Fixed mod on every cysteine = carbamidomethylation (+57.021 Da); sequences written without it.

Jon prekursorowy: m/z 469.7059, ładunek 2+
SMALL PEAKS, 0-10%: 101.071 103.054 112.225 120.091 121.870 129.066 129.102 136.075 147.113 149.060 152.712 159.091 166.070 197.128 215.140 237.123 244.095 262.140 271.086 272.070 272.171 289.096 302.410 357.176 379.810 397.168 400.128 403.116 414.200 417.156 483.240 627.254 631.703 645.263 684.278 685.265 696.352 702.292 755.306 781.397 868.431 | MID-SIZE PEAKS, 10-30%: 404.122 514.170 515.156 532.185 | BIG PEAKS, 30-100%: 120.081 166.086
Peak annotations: y1 +F (166.086) | y2 +A (237.123) | b2 +QC (289.096) | b3 +Q (417.156) | b4 +D (532.185) | b5 +L (645.263) | b6 +G (702.292) | b2-18 (271.086) | b2-17 (272.070) | b3-17 (400.128) | b4-18 (514.170) | b4-17 (515.156) | b5-18 (627.254) | b6-18 (684.278) | b6-17 (685.265) | b7-18 (755.306) | a1 (101.071) | internal GA (129.066) | internal QD (244.095) | internal QDL (357.176) | internal CQD (404.122) | internal QDLG (414.200) | imm F (120.081)
Best match: QCQDLGAF
Confidence: confident
Modified residues: only the fixed ones | Molecular formula: C39H59N11O14S | Theoretical neutral mass: 937.3964 Da | Intensity explained: 81% | Bonds covered: 6 of 7 | Protein: Complement C3 (C3, P01024) | Stretches of unproven order: Q1-C2

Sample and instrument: The sample material stems from Homo sapiens. Hyaluronidase treatment, MARS Hu7 depletion, reduction/alkylation, ethanol precipitation, trypsin digestion, 30 kDa filter and C18 cleanup, iRT spike-in; EASY-nLC 1000 nano C18 125 min gradient on Q Exactive HF-X, DIA and DDA. The sample: material: synovial fluid; clinical group: knee osteoarthritis. For digestion, trypsin was used. Peptides were fragmented with HCD and the spectra were recorded on Q Exactive HF-X.